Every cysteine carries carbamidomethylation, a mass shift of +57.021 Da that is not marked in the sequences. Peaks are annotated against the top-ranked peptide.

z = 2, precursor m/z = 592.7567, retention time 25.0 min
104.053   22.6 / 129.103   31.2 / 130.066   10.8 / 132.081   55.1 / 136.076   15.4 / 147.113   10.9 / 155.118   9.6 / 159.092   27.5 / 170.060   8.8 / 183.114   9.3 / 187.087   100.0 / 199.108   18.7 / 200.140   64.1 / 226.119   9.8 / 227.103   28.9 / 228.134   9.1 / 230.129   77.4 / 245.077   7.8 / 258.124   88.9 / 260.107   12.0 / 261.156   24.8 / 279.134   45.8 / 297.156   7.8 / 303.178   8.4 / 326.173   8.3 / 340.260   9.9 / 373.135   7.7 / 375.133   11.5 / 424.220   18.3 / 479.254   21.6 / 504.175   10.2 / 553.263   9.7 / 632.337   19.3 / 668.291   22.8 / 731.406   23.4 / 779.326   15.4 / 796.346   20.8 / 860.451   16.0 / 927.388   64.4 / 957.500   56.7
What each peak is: Imm-M = 104.053, y1-H2O = 129.103, Imm-Y = 136.076, y1 = 147.113, Imm-W = 159.092, a2 = 230.129, DE internal = 245.077, b2 = 258.124, MQ internal = 260.107, y2 = 261.156, QDE internal = 373.135, MQD internal = 375.133, y3 = 424.220, MQDE internal = 504.175, y4 = 553.263, y5 = 668.291, y6-NH3 = 779.326, y6 = 796.346, y7 = 927.388
Matches:
  AWMQDEYNK (confidence 0.99)
Molecular formula: C52H73N13O17S
Precursor error: +1.7 ppm
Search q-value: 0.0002
Residues whose order the peaks leave open: A1-W2

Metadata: The digesting enzyme was trypsin. Acquired on Q Exactive HF with HCD.